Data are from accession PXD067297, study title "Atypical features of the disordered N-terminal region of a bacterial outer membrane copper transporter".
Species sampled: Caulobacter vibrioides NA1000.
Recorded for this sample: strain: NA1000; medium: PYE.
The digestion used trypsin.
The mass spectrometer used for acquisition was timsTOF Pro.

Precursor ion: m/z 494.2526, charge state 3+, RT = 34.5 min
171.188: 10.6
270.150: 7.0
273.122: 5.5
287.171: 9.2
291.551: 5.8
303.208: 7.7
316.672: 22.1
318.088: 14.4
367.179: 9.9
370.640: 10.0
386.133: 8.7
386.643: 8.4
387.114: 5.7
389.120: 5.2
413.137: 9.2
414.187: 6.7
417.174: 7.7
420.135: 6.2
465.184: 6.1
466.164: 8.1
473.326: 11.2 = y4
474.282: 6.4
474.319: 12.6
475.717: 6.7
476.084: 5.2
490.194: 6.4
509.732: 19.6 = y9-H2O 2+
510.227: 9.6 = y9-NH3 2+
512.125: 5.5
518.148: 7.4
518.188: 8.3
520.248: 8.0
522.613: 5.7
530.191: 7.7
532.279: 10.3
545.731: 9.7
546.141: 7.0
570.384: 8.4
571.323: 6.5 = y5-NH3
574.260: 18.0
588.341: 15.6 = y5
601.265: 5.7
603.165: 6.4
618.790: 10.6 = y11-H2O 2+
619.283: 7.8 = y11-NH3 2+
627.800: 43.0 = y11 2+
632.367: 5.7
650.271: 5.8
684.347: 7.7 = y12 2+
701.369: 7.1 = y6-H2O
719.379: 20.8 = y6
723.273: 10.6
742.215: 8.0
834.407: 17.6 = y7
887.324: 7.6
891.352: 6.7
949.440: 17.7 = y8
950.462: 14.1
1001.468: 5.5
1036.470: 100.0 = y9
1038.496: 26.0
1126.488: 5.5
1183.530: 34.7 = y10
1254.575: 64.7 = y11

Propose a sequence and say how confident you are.
LIAFSDDMDGLRK [secure, 99%]